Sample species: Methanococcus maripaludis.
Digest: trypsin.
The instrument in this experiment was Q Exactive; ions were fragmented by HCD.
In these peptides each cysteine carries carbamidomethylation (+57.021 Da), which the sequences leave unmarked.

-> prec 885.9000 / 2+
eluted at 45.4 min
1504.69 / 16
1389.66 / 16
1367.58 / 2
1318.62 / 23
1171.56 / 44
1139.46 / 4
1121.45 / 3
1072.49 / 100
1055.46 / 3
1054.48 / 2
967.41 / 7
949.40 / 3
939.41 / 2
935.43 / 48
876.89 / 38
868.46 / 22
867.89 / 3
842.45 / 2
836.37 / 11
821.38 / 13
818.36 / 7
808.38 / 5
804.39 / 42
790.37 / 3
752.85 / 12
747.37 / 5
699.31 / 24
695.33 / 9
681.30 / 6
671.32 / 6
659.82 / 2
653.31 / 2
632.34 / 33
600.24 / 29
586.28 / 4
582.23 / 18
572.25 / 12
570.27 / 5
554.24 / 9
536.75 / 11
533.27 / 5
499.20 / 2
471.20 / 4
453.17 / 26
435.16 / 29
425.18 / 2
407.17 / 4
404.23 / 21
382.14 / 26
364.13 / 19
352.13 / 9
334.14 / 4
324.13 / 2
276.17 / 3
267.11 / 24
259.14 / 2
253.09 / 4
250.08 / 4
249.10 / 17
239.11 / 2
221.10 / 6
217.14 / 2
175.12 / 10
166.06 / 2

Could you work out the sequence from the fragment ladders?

The precursor appears at m/z 885.9000 with charge 2+; its neutral mass is 1769.785 Da.

y-ion series, C-terminus onward, starting at 19.018 (water plus a proton):
y1 175.12: +156.10 = R
y2 276.17: +101.05 = T
y? 404.23: +128.06 = a gap that could be Q, or A + G
y? 533.27: +129.04 = E
y? 632.34: +99.07 = V
y? 747.37: +115.03 = D
y? 804.39: +57.02 = G
y? 935.43: +131.04 = M
y? 1072.49: +137.06 = H
y? 1171.56: +99.07 = V
y? 1318.62: +147.06 = F
y? 1389.66: +71.04 = A
y? 1504.69: +115.03 = D
From the last y ion to the whole peptide (MH+): 266.10 = a gap that could be E + H

The b-ion series, read from the N-terminus, with a start of 1.007 (one proton):
b2 267.11: +266.10 = a gap that could be E + H
b3 382.14: +115.03 = D
b4 453.17: +71.03 = A
b5 600.24: +147.07 = F
b6 699.31: +99.07 = V
b7 836.37: +137.06 = H
b8 967.41: +131.04 = M
b10 1139.46: +172.05 = a gap that could be D + G
b12 1367.58: +228.12 = a gap that could be D + L/I, or E + V

Sequence with mass gaps: [gap 266.10]DAFVHMGDVE[gap 128.06]TR.

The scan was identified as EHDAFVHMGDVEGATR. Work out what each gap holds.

- EH: calculated 266.102, observed 266.10
- GA: calculated 128.059, observed 128.06
Calculated mass 1769.779 Da; observed 1769.785 Da.

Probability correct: 99%
Fragment ions: y1 (175.12) | a2 (239.11) | b2-H2O (249.10) | internal-HD (253.09) | y2-NH3 (259.14) | b2 (267.11) | y2 (276.17) | internal-HDA (324.13) | internal-DAF (334.14) | b3-H2O (364.13) | b3 (382.14) | y4 (404.23) | a4 (425.18) | b4-H2O (435.16) | b4 (453.17) | internal-HDAF (471.20) | y5 (533.27) | y10++ (536.75) | a5 (572.25) | b5-H2O (582.23) | y11++ (586.28) | b5 (600.24) | y6 (632.34) | y12++ (659.82) | a6 (671.32) | b6-H2O (681.30) | y13++ (695.33) | b6 (699.31) | y7 (747.37) | y14++ (752.85) | y8 (804.39) | a7 (808.38) | b7-H2O (818.36) | y15++ (821.38) | b7 (836.37) | precursor-H2O++ (876.89) | y9 (935.43) | a8 (939.41) | b8-H2O (949.40) | b8 (967.41) | y10-H2O (1054.48) | y10-NH3 (1055.46) | y10 (1072.49) | b10-H2O (1121.45) | b10 (1139.46) | y11 (1171.56) | y12 (1318.62) | b12 (1367.58) | y13 (1389.66) | y14 (1504.69)